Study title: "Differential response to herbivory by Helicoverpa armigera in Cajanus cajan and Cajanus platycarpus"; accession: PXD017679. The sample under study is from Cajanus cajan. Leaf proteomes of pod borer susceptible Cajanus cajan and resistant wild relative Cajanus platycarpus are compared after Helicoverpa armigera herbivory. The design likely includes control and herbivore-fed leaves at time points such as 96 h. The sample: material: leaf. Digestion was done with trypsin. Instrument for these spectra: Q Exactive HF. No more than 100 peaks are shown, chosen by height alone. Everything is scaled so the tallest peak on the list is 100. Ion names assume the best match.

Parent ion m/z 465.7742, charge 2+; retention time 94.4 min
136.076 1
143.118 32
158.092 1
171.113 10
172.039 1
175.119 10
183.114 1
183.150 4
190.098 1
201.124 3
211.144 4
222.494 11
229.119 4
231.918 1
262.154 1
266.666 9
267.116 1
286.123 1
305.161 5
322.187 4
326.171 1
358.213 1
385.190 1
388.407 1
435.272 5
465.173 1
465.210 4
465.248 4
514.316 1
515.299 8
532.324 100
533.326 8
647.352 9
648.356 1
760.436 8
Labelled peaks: 175.119 = y1; 322.187 = y2; 435.272 = y3; 532.324 = y4; 266.666 = y4^2; 647.352 = y5; 760.436 = y6; 171.113 = b2; 158.092 = y1-NH3; 305.161 = y2-NH3; 514.316 = y4-H2O; 515.299 = y4-NH3; 143.118 = a2; 183.150 = internal-PL-CO; 201.124 = internal-LD-CO; 211.144 = internal-PL; 229.119 = internal-LD; 326.171 = internal-LDP; 358.213 = internal-PLF; 533.326 = y4 isotope; 648.356 = y5 isotope
Candidate sequences: {"GLLDPLFR": "99%"}
Modifications: none
Elemental formula: C44H71N11O11
Theoretical neutral mass: 929.5335 Da
Error: +0.4 ppm
Explained intensity: 89%
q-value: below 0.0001
Protein's organism: Cajanus cajan
Measured neutral mass: 929.534 Da
Order taken from the database: G1-L2